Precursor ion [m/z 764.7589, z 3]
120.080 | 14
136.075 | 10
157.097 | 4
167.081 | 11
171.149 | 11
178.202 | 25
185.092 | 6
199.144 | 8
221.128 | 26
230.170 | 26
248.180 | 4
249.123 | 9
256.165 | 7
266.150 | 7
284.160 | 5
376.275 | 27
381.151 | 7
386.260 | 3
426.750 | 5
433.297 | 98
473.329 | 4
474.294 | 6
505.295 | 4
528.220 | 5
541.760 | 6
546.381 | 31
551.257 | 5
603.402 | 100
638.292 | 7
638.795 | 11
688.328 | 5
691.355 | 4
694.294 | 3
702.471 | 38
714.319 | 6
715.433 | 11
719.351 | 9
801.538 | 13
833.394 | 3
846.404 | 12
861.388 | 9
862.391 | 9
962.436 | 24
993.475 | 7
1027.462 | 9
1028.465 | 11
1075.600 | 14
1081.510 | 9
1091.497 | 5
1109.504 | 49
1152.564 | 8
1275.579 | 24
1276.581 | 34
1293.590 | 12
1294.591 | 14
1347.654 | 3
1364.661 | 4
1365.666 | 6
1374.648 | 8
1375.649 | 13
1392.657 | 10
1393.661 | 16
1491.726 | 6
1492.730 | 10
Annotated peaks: y1 +K[TMT6plex] = 376.275, y2 +G = 433.297, y3 +L = 546.381, y4 +G = 603.402, y5 +V = 702.471, y6 +V = 801.538, b2 +TF = 249.123, b6 = 719.351, b8 +QD = 962.436, b9 +F = 1109.504, b11 +PS = 1293.590, b12 +V = 1392.657, b13 +V = 1491.726, b9-H2O = 1091.497, b11-H2O = 1275.579, b11-H2O 2+ = 638.292, b12-H2O = 1374.648, a2 = 221.128, a6 = 691.355, a9 = 1081.510, a12 = 1364.661, VG internal = 157.097, PS-H2O internal = 167.081, VV-CO internal = 171.149, PS internal = 185.092, VV internal = 199.144, VVG internal = 256.165, PSV-H2O internal = 266.150, PSV internal = 284.160, HQD internal = 381.151, HQDF internal = 528.220, immonium F = 120.080, immonium Y = 136.075, whole tag = 230.170, b11-H2O isotope = 1276.581, b11 isotope = 1294.591, b12 isotope = 1393.661, b13 isotope = 1492.730
Candidate: TFYGLHQDFPSVVVVGLGK[TMT6plex]
Certainty: 99%
Chemical formula: C106[13C]4H167N24[15N]O28
Calculated mass: 2291.2517 Da
Precursor mass error: +1.4 ppm
Share of listed intensity explained: 78%
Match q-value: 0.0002
Neutral mass: 2291.255 Da

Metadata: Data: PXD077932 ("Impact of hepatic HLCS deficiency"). The origin of the sample is Mus musculus. Liver lysed in 8 M urea/TEAB, digested with LysC and trypsin, TMT 10-plex labelled, basic pH reverse-phase fractionation into 24 fractions, each run 2 h on Easy nLC 1200 with Orbitrap Fusion Lumos, HCD MS2. Sample details: run type: fraction series; material: liver; genotype: Hlcs floxed; time: 24 h fasted; tmt mix: eGFP-injected control and iCre-injected Hlcs liver knockout; fraction: 11. Protein cleavage by trypsin. Instrument and fragmentation method: Orbitrap Fusion Lumos, HCD.